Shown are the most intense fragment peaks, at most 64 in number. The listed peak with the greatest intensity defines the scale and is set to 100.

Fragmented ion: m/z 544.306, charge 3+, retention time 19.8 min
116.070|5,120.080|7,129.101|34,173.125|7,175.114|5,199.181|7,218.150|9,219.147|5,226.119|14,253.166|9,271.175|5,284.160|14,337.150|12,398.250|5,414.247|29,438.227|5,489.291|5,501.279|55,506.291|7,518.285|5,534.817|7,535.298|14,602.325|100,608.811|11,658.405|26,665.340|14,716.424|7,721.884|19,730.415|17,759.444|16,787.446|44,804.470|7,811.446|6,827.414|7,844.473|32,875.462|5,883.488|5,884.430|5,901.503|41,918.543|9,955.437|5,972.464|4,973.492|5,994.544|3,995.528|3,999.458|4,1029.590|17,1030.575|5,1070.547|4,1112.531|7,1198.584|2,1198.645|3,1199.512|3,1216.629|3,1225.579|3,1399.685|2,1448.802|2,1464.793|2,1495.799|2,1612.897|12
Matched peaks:
602.325,y6
501.279,y5
787.446,b6
901.503,b7
844.473,y8
414.247,y4
658.405,b5
1029.590,b8
730.415,y7
608.811,y11-NH3²⁺
253.166,b2-NH3
120.080,imm F
506.291,b8-H2O²⁺
398.250,b3
883.488,b7-H2O
973.492,y9
1216.629,y11-NH3
Likeliest peptide: IRQFLENKTSPAAR
Match confidence: confident, 99%
Not ruled out: none in contention
PTMs: none; Molecular formula: C71H119N23O21; Explained intensity: 57%; Cleavages seen: 7 of 13; Precursor neutral mass: 1629.896 Da; Order not shown by the fragments: I1-Q3, F4-L5, P11-R14

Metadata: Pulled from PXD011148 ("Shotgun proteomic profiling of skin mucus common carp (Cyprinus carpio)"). Derived from Cyprinus carpio. Sample conditions: material: skin mucus; treatment: Ichthyophthirius multifiliis exposure by cohabitation; time: 9 days post-exposure; group: exposed 9 days. Digestion of the proteins employed trypsin. The data come from TripleTOF 5600.